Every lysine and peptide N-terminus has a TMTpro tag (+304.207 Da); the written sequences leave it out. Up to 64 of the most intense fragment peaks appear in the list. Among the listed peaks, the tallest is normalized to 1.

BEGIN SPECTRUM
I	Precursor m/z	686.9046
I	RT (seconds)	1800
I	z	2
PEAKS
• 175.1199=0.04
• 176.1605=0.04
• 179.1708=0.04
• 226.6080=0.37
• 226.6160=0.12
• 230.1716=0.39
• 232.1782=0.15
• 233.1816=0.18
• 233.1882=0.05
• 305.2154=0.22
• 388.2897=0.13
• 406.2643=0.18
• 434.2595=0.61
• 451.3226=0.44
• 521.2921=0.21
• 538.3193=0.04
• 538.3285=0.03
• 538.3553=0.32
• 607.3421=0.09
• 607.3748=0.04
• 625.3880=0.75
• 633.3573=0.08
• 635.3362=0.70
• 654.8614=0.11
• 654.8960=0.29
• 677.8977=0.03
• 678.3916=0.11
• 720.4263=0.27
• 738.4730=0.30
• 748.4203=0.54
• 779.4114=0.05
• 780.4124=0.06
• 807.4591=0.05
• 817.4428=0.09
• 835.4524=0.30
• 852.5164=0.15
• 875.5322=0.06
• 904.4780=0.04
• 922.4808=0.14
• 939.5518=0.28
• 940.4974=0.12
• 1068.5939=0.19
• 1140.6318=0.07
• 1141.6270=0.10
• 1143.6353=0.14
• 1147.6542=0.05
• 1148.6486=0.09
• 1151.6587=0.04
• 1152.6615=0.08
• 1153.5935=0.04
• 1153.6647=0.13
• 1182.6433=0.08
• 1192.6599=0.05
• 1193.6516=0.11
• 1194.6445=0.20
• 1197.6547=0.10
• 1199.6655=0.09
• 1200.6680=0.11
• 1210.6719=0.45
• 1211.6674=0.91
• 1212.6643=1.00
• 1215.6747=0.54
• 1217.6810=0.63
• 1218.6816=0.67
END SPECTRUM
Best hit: ESNISSK
Confidence: favoured
Not ruled out: ESNLSSK (outside chance)
These differ only by I and L, which have the same mass.
Peak assignments under the best match: 305.2154 [tag ion], 406.2643 [a1], 434.2595 [b1], 451.3226 [y1], 521.2921 [b2], 538.3553 [y2], 607.3421 [a3], 607.3748 [y3-H2O], 625.3880 [y3], 635.3362 [b3], 677.8977 [precursor-H2O^2+], 678.3916 [precursor-NH3^2+], 720.4263 [a4], 738.4730 [y4], 748.4203 [b4], 807.4591 [a5], 817.4428 [b5-H2O], 835.4524 [b5], 852.5164 [y5], 904.4780 [b6-H2O], 922.4808 [b6], 939.5518 [y6]

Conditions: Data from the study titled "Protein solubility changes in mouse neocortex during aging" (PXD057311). The sample was taken from Mus musculus. Neocortex tissue fractions run on short gels, in-gel trypsin digestion, TMT 18-plex labelling, pooling, basic pH reverse phase fractionation, nano C18 LC-MS/MS (90 min gradient) in data-dependent HCD mode on an Orbitrap. The sample: run type: fraction series; material: neocortex; fraction: basic pH fraction 64. Proteolysis: trypsin. Measured on Orbitrap Exploris 480 (HCD).